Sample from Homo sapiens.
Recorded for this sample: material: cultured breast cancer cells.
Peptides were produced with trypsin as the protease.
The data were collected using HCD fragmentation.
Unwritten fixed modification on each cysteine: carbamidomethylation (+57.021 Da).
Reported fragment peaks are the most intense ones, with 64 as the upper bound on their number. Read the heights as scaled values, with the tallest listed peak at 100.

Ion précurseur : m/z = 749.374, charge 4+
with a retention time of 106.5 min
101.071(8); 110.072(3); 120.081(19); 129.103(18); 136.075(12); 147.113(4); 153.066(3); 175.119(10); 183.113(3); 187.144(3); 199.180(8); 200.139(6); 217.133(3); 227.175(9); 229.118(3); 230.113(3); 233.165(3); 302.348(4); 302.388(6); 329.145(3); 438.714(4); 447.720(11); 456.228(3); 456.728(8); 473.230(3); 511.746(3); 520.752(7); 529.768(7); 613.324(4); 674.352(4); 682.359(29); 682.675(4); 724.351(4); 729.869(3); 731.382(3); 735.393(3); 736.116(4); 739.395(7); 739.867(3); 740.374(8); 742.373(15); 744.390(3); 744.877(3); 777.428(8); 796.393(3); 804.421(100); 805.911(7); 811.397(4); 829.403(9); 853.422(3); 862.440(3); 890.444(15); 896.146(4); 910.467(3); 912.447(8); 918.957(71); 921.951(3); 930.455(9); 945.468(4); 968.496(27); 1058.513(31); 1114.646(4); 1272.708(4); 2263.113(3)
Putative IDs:
1. EVRVEESTQVGGDPFPAVFGDFLGRER picked at isotope +1	0.90
PTMs: none; Formula: C132H201N37O43; Calculated monoisotopic mass: 2992.4679 Da; Share of listed intensity explained: 68%; Bond coverage: 12 of 26; From protein: Filamin-C (FLNC, Q14315); Organism: Homo sapiens
Identified fragments:
804.421  y_14^2
918.957  y_17^2
1058.513  b_9
682.359  y_12^2
968.496  y_18^2
120.081  imm. F
890.444  y_16^2
742.373  b_6
175.119  y_1
930.455  b_8
829.403  b_7
101.071  imm. Q
912.447  b_8-H2O
777.428  y_6
456.728  b_8-H2O^2
520.752  b_9-H2O^2
529.768  b_9^2
724.351  b_6-H2O
811.397  b_7-H2O
613.324  b_5
329.145  int(VGGD)
229.118  b_2
744.877  p-NH3^4
230.113  int(TQ)
853.422  y_15-NH3^2